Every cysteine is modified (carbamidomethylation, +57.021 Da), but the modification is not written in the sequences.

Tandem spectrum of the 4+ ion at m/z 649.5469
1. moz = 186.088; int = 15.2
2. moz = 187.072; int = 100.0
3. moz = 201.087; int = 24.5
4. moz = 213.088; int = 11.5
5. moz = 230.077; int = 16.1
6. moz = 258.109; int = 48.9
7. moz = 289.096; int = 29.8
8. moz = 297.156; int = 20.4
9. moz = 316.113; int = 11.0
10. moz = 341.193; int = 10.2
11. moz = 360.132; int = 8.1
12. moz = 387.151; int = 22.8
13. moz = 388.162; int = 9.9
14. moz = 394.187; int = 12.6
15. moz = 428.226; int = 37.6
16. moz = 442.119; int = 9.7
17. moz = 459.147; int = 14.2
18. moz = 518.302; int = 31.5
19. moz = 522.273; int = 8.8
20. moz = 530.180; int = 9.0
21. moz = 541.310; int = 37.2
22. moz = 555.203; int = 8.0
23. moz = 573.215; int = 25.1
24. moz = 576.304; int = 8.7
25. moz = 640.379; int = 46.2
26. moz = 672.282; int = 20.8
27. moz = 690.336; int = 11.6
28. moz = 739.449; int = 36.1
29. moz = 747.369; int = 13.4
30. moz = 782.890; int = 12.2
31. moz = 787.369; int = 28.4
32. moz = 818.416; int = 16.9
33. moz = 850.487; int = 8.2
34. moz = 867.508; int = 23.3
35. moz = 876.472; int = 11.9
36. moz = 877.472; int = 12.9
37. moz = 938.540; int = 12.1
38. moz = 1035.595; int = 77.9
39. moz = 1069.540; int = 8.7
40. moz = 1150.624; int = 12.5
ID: DAAEGEVCQAANDNDPAQVVISGHK
Est. probability: 99%
Lower-ranked matches: n/a
Modified residues: only the fixed ones; Chemical formula: C105H167N33O42S; Precursor mass error: -3.2 ppm; Share of listed intensity explained: 85%; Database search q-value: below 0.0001; Source protein: Malonyl CoA-acyl carrier protein transacylase (Pden_1770, A1B2X3); Residues: 149-173; Protein's organism: Paracoccus denitrificans; Residues whose order the peaks leave open: D1-A2, G5-E6, C8-Q9, N12-N14, G23-K25
Assignments: [(187.072, "b2+"), (1035.595, "y10+"), (258.109, "b3+"), (640.379, "y6+"), (428.226, "y4+"), (541.310, "y5+"), (739.449, "y7+"), (518.302, "y10++"), (289.096, "int(CQ)"), (573.215, "b6+"), (201.087, "int(AE)"), (867.508, "y8+"), (387.151, "b4+"), (672.282, "b7+"), (297.156, "int(PAQ)"), (818.416, "y16++"), (230.077, "int(ND)"), (186.088, "int(AN)"), (459.147, "int(NDND)"), (747.369, "y14++"), (1150.624, "y11+"), (782.890, "y15++"), (938.540, "y9+"), (213.088, "int(DP)"), (316.113, "int(EGE)"), (341.193, "y3+"), (850.487, "y8-NH3+"), (360.132, "int(CQA)"), (555.203, "b6-H2O+")]

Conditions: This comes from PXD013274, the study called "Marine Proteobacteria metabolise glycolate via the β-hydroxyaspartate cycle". This one is from Paracoccus denitrificans PD1222. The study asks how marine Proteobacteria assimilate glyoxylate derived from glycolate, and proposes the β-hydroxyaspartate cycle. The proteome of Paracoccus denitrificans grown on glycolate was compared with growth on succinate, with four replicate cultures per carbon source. Sample details: strain: PD1222; material: cells; time: mid-exponential phase; extract: SDS lysate, tryptic peptides (SP3). For digestion, trypsin was used. Instrument for these spectra: Q Exactive.